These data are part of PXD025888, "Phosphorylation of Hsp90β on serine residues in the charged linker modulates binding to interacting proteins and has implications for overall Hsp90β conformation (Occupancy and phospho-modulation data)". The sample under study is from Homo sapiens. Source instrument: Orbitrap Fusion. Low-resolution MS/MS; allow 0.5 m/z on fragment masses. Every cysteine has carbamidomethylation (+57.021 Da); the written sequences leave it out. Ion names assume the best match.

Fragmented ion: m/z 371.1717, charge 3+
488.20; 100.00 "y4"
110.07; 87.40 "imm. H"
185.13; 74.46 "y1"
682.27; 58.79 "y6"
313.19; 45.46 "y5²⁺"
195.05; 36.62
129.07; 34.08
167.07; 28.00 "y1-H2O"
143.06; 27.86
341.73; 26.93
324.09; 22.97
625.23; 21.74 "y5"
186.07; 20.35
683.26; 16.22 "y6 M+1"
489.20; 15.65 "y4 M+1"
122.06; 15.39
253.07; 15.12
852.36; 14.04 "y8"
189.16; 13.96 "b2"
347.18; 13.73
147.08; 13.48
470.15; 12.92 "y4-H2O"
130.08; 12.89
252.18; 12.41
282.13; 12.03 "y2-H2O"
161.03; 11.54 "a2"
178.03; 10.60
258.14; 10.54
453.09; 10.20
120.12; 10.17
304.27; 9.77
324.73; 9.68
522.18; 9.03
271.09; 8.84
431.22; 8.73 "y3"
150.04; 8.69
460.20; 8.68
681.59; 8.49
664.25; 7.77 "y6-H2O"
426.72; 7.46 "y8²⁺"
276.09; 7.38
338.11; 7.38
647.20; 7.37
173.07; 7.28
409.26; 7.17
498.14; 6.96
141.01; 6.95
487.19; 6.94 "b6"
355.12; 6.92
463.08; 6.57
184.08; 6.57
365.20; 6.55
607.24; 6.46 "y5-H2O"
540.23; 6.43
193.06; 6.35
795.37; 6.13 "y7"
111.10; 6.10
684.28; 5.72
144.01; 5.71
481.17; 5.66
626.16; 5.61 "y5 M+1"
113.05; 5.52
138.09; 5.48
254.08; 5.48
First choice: MGAGLGHGMDR(+10) 0.99
Molecular formula: C37[13C]6H72N12[15N]4O14S2; Theoretical neutral mass: 1110.4938 Da; Precursor mass error: -0.5 ppm; Share of listed intensity explained: 54%; Bonds covered: 8 of 10; Source protein: Heterogeneous nuclear ribonucleoprotein M (HNRNPM, P52272); Residues whose order the peaks leave open: M1-G2, M9-D10